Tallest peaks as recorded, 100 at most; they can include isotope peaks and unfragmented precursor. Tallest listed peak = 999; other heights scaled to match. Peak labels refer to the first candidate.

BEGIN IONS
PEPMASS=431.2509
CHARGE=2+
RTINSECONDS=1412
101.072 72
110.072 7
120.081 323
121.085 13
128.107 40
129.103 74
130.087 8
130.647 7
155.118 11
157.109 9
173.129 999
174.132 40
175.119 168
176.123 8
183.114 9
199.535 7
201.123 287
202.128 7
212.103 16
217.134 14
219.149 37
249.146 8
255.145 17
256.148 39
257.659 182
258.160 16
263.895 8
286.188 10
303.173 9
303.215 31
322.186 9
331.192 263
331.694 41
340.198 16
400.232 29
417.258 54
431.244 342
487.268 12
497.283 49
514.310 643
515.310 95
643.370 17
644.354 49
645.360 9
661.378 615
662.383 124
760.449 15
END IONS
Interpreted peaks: 175.119: y1+ +R; 303.215: y2+ +K; 417.258: y3+ +N; 514.310: y4+ +P; 257.659: y4++; 661.378: y5+ +F; 331.192: y5++; 760.449: y6+ +V; 201.123: b2+ +TV; 157.109: y1-H2O+; 286.188: y2-NH3+; 400.232: y3-NH3+; 497.283: y4-NH3+; 249.146: y4-NH3++; 644.354: y5-NH3+; 183.114: b2-H2O+; 173.129: a2+; 212.103: int PN; 340.198: int PNK; 487.268: int FPNK; 120.081: immonium F; 121.085: immonium F isotope; 174.132: a2+ isotope; 176.123: y1+ isotope; 202.128: b2+ isotope; 258.160: y4++ isotope; 331.694: y5++ isotope; 515.310: y4+ isotope; 645.360: y5-NH3+ isotope; 662.383: y5+ isotope
ID: TVFPNKR (99%)
Modifications: none; Mass error: +0.5 ppm; Intensity explained: 85%; Backbone bonds with an ion: 6 of 6; From protein: Maltase-glucoamylase (MGAM, O43451); Location: 600-606; Organism: Homo sapiens; Order not shown by the fragments: none

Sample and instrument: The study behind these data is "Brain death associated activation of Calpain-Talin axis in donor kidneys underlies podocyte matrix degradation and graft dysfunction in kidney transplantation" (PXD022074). The sample was sourced from Homo sapiens. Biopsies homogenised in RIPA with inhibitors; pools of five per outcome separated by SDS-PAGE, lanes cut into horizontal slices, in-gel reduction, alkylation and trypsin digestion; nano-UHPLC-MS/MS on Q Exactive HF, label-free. The protease used was trypsin. Acquired on Q Exactive HF.